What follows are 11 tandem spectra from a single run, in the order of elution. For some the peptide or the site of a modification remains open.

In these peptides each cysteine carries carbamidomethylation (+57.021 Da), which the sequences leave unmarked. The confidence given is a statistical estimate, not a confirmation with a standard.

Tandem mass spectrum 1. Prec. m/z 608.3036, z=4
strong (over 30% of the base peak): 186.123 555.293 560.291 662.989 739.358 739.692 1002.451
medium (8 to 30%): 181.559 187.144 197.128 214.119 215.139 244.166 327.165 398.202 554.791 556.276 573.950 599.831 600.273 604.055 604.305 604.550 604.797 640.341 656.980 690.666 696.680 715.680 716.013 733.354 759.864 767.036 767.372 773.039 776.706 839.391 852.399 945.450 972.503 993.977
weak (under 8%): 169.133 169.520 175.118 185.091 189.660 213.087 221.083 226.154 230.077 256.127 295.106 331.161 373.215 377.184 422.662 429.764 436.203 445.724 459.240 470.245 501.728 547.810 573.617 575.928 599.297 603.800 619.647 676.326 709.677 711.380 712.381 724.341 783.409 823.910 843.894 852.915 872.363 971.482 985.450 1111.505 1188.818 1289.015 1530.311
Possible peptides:
- LTAGTPWGQSQEKEGDKNSATPK, probability 0.99
Theoretical neutral mass: 2429.1823 Da
Mass error: +1.2 ppm
Source protein: FYN-binding protein 1 (Fyb1, O35601)
Order not fixed by the main ion series: S10-E14, G15-D16, K17-T21, P22-K23
Fragment ions: {"187.14": "a2", "197.13": "b2-18", "215.14": "b2", "226.15": "y2-18", "244.17": "y2", "256.13": "int GTP", "327.17": "int AGTP", "331.16": "int TAGT", "373.22": "y7^2", "459.24": "y9^2", "603.80": "precursor-18^4", "604.06": "precursor-17^4", "604.31": "precursor-17^4 isotope", "662.99": "y18^3", "696.68": "y19^3", "715.68": "y20^3", "716.01": "y20^3 isotope", "739.36": "y21^3", "739.69": "y21^3 isotope", "759.86": "y14^2", "773.04": "y22^3", "823.91": "y15^2", "843.89": "y16-17^2", "852.40": "y16^2", "945.45": "y17^2", "985.45": "y18-17^2", "993.98": "y18^2"}

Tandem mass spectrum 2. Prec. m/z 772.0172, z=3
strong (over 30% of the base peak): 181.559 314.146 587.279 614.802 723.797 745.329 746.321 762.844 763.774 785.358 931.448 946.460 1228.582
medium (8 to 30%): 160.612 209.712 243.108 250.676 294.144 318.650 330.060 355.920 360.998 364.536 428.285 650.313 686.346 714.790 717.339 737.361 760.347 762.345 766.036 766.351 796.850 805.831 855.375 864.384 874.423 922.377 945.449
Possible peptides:
- LREDCAPPGNDGTGSTVPGEER, probability 0.60
Fragment ions: {"294.14": "y5^2", "587.28": "y5", "686.35": "y6", "717.34": "a6", "745.33": "b6", "766.35": "precursor-17^3", "785.36": "y16^2", "855.38": "b17-18^2", "864.38": "b17^2", "874.42": "y8", "931.45": "y9"}

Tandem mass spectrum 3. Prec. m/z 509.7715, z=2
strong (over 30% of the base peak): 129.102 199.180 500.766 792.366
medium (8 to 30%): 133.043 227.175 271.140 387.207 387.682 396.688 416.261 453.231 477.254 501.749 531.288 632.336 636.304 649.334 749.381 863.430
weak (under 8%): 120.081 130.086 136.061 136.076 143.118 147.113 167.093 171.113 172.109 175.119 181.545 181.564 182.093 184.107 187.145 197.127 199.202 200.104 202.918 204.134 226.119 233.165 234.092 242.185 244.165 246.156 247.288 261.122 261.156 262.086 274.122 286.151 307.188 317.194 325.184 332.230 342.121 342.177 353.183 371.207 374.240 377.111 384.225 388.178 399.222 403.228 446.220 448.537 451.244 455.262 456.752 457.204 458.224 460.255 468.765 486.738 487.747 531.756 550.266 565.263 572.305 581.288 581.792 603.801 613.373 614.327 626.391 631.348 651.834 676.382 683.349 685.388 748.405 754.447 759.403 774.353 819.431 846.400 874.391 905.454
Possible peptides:
- QAAVVM(ox)LDR, probability 0.90
Theoretical neutral mass: 1017.5277 Da
Mass error: +0.7 ppm
Source protein: E3 ubiquitin-protein ligase RNF213 (Rnf213, E9Q555)
Order not fixed by the main ion series: Q1-A2, L7-D8
Fragment ions: {"172.11": "a2", "175.12": "y1", "182.09": "b2-18", "200.10": "b2", "271.14": "b3", "353.18": "b4-17", "403.23": "y3", "500.77": "precursor-18^2", "550.27": "y4", "649.33": "y5", "748.41": "y6", "819.43": "y7"}

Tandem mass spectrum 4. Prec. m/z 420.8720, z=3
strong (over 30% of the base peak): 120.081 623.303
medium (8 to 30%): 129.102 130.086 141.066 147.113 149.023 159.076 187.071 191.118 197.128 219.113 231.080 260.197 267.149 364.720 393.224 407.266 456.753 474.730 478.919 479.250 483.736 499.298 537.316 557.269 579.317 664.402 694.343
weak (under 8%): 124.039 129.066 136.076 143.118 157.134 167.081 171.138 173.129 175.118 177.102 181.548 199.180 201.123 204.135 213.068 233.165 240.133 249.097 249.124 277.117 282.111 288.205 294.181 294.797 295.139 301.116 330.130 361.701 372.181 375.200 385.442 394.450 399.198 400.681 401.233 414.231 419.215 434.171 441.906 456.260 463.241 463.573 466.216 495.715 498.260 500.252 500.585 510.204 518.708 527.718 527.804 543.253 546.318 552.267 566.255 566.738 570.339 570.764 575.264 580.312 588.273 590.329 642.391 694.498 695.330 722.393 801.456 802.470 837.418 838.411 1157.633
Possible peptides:
- FFEDGQSFRK, probability 0.98
Theoretical neutral mass: 1259.5935 Da
Mass error: +0.5 ppm
Source protein: Adhesion G protein-coupled receptor E1 (Adgre1, Q61549)
Order not fixed by the main ion series: G5-Q6, S7-R9
Fragment ions: {"120.08": "F immonium", "129.10": "y1-18", "130.09": "y1-17", "147.11": "y1", "267.15": "a2", "295.14": "b2", "301.12": "int DGQ", "361.70": "y6^2", "419.22": "y7^2", "474.73": "y8-18^2", "483.74": "y8^2", "537.32": "y4", "557.27": "y9^2", "722.39": "y6", "837.42": "y7"}

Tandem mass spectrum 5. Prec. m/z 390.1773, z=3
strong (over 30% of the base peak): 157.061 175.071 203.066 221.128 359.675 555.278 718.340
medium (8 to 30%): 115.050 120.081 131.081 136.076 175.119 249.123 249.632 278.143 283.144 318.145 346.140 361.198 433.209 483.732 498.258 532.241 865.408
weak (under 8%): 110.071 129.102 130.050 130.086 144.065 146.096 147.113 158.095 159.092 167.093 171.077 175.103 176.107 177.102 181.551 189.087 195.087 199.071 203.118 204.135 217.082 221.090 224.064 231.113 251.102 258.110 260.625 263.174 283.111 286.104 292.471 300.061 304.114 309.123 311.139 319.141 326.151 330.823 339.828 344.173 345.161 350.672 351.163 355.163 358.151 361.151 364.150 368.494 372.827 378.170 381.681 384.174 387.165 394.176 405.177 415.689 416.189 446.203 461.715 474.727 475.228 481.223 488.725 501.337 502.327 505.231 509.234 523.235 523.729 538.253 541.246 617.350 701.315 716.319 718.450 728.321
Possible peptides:
- SDTFYGHWR, probability 0.99
Theoretical neutral mass: 1167.5098 Da
Mass error: +0.3 ppm
Source protein: Cis-aconitate decarboxylase (Acod1, P54987)
Order not fixed by the main ion series: none
Fragment ions: {"110.07": "H immonium", "120.08": "F immonium", "136.08": "Y immonium", "158.10": "y1-17", "159.09": "W immonium", "167.09": "int GH-28", "175.07": "a2", "175.12": "y1", "189.09": "int DT-28", "195.09": "int GH", "199.07": "int DT-18", "203.07": "b2", "217.08": "int DT", "221.09": "int YG", "221.13": "int TF-28", "231.11": "int TF-18", "249.12": "int TF", "249.63": "y3^2", "278.14": "y4^2", "283.14": "int FY-28", "286.10": "b3-18", "304.11": "b3", "311.14": "int FY", "344.17": "y2-17", "346.14": "int DTF-18", "351.16": "y5-17^2", "358.15": "int YGH", "359.68": "y5^2", "361.20": "y2", "364.15": "int DTF", "384.17": "precursor-18^3", "433.21": "y6^2", "474.73": "y7-18^2", "475.23": "y7-18^2 isotope", "483.73": "y7^2", "498.26": "y3", "532.24": "y8-18^2", "538.25": "y4-17", "541.25": "y8^2", "555.28": "y4", "701.32": "y5-17", "718.34": "y5", "865.41": "y6"}

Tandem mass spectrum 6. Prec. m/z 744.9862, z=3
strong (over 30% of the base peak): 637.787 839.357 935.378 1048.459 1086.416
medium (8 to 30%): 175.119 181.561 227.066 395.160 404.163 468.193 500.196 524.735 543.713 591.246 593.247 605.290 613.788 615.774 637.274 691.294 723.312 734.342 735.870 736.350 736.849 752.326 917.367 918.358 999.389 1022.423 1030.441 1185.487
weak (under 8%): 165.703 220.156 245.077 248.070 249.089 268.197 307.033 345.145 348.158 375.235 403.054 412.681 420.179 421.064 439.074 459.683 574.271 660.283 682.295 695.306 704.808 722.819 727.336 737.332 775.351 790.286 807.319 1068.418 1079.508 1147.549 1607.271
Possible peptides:
- M(ox)TVNESEQLVSCSM(ox)DDTVR, probability 0.99
Theoretical neutral mass: 2231.9344 Da
Mass error: +1.0 ppm
Source protein: WD repeat-containing protein 1 (Wdr1, O88342)
Order not fixed by the main ion series: M1-T2, N4-E5, S6-E7, T17-V18
Fragment ions: {"175.12": "y1", "248.07": "int SC", "249.09": "b2", "348.16": "b3", "375.24": "y3", "420.18": "y7^2", "500.20": "y8^2", "543.71": "y9^2", "591.25": "b5", "593.25": "y10^2", "605.29": "y5", "704.81": "y12-18^2", "752.33": "y6", "790.29": "b7-17", "807.32": "b7", "839.36": "y7", "917.37": "b8-18", "918.36": "b8-17", "935.38": "b8", "999.39": "y8", "1022.42": "y9-64", "1030.44": "b9-18", "1048.46": "b9", "1068.42": "y9-18", "1086.42": "y9", "1185.49": "y10"}

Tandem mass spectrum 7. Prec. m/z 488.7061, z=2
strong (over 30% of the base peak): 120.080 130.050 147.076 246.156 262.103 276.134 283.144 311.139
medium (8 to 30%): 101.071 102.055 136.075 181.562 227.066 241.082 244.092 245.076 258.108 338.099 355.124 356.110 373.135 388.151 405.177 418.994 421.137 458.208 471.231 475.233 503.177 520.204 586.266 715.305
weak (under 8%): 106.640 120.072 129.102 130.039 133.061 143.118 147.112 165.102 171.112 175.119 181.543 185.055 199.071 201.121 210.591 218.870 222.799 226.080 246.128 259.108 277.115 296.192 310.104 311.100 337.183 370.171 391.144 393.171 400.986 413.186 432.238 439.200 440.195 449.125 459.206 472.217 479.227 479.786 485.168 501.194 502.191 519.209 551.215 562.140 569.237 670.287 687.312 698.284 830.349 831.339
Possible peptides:
- FYFQEDQ, probability 0.95
Theoretical neutral mass: 975.3974 Da
Mass error: +0.2 ppm
Source protein: Interleukin-1 receptor antagonist protein (Il1rn, P25085)
Order not fixed by the main ion series: F1-Y2
Fragment ions: {"101.07": "Q immonium", "102.06": "E immonium", "120.08": "F immonium", "130.05": "y1-17", "136.08": "Y immonium", "147.08": "y1", "244.09": "y2-18", "245.08": "y2-17", "258.11": "int QE", "262.10": "y2", "276.13": "int FQ", "283.14": "a2", "311.14": "b2", "373.14": "y3-18", "391.14": "y3", "405.18": "int FQE", "439.20": "int YFQ", "440.20": "b3-18", "458.21": "b3", "501.19": "y4-18", "519.21": "y4", "520.20": "int FQED", "569.24": "b4-17", "586.27": "b4", "687.31": "a5", "698.28": "b5-17", "715.31": "b5"}

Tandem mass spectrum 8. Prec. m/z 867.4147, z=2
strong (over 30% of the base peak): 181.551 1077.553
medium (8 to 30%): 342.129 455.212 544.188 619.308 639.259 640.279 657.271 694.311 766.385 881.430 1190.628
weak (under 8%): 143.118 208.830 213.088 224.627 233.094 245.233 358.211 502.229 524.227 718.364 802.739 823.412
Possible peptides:
- DSPDELPVYVGTNEAK, probability 0.90
Theoretical neutral mass: 1732.8156 Da
Mass error: -0.4 ppm
Source protein: Histone PARylation factor 1 (Hpf1, Q8CFE2)
Order not fixed by the main ion series: D1-S2, P3-E5, P7-V8, G11-K16
Fragment ions: {"213.09": "int PD", "342.13": "int PDE", "455.21": "int PDEL", "544.19": "b5", "619.31": "y6", "639.26": "b6-18", "657.27": "b6", "718.36": "y7", "766.39": "y14^2", "881.43": "y8", "1077.55": "y10", "1190.63": "y11"}

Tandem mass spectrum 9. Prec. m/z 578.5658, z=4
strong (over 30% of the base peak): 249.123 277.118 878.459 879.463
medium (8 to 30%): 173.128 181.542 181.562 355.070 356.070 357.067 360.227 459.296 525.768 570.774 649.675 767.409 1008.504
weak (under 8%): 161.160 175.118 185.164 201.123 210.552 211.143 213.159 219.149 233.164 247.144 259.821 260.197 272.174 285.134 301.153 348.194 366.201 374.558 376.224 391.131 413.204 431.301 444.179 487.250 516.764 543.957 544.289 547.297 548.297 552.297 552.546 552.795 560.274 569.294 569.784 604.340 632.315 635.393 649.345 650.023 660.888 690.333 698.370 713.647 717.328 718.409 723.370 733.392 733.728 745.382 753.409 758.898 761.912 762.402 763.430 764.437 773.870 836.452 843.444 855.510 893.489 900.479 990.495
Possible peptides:
- IKQQQYSDLLAHDQLLLER, probability 0.90
Theoretical neutral mass: 2310.2332 Da
Mass error: +0.4 ppm
Source protein: Phosphatidylinositol 3,4,5-trisphosphate 5-phosphatase 1 (Inpp5d, Q9ES52)
Order not fixed by the main ion series: K2-Q5, L10-E18
Fragment ions: {"175.12": "y1", "552.80": "b9^2", "604.34": "y10^2", "660.89": "y11^2", "718.41": "y12^2", "733.39": "y18^3", "733.73": "y18^3 isotope", "753.41": "y13-17^2", "761.91": "y13^2", "843.44": "y14^2"}

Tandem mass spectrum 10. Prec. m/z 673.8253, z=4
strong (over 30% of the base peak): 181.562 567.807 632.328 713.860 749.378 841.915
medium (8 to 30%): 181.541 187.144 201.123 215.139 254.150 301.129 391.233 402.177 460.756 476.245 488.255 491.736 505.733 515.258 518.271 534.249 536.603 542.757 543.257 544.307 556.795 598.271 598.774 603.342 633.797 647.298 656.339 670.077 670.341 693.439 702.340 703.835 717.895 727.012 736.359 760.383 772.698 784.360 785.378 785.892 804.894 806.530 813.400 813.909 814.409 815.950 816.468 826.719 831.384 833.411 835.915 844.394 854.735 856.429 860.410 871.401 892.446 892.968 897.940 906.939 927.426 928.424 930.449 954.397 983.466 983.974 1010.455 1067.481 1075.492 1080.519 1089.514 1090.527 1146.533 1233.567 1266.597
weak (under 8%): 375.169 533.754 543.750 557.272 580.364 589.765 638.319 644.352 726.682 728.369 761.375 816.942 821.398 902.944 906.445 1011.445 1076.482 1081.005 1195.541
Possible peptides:
- ITYHPDGPEGQAYEVDFTPPFRR, probability 0.99
Theoretical neutral mass: 2691.2718 Da
Mass error: +0.1 ppm
Source protein: Lysine--tRNA ligase (Kars1, Q99MN1)
Order not fixed by the main ion series: Y3-H4, P5-D6, F17-R23
Fragment ions: {"187.14": "a2", "215.14": "b2", "301.13": "int YH", "402.18": "int TYH", "460.76": "y7^2", "476.25": "y11^3", "505.73": "b9^2", "515.26": "b4", "518.27": "y8^2", "534.25": "b10^2", "567.81": "y9^2", "589.77": "b11-17^2", "598.27": "b11^2", "598.77": "b11^2 isotope", "632.33": "y10^2", "633.80": "b12^2", "713.86": "y11^2", "726.68": "y19^3", "727.01": "y19^3 isotope", "749.38": "y12^2", "784.36": "b7", "804.89": "y13-17^2", "813.40": "y13^2", "813.91": "y13^2 isotope", "814.41": "y13^2 2nd isotope", "826.72": "y21^3", "833.41": "y14-17^2", "841.92": "y14^2", "860.41": "y22^3", "897.94": "y15-17^2", "906.45": "y15^2", "906.94": "y15^2 isotope", "983.47": "y17^2", "983.97": "y17^2 isotope", "1010.46": "b9", "1067.48": "b10", "1080.52": "y19-18^2", "1081.01": "y19-17^2", "1089.51": "y19^2", "1195.54": "b11", "1266.60": "b12"}

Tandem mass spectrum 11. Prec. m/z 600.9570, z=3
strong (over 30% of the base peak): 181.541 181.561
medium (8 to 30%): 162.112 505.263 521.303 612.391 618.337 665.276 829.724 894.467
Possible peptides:
- EEYSGVIEEFLATGEK, probability 0.90
Theoretical neutral mass: 1799.8465 Da
Mass error: +1.5 ppm
Source protein: Aminopeptidase B (Rnpep, Q8VCT3)
Order not fixed by the main ion series: E1-V6, I7-E8, E9-F10, A12-K16
Fragment ions: {"505.26": "y5", "618.34": "y6", "665.28": "b6", "894.47": "y8"}

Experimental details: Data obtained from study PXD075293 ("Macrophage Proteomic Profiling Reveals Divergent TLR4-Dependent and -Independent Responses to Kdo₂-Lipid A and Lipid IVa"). Species of origin: Mus musculus. Immortalized mouse bone-marrow-derived macrophages were stimulated with hexa-acylated Kdo2-lipid A or tetra-acylated lipid IVa extracellularly, by transfection, or by Pam3CSK4 priming followed by transfection (non-canonical inflammasome stimulation), and profiled by label-free proteomics. These runs are a pilot comparing acyloxyacyl hydrolase (AOAH) knockout and wild-type macrophages under double stimulation with Kdo2-lipid A. Recorded for this sample: strain: immortalized bone-marrow-derived macrophages (iBMDM); material: cells; genotype: wild type; treatment: Pam3CSK4 priming then transfected Kdo2-lipid A (double stimulation); time: 6 h priming then 24 h transfection. Protein cleavage by trypsin. The instrument in this experiment was LTQ Orbitrap Elite; ions were fragmented by HCD.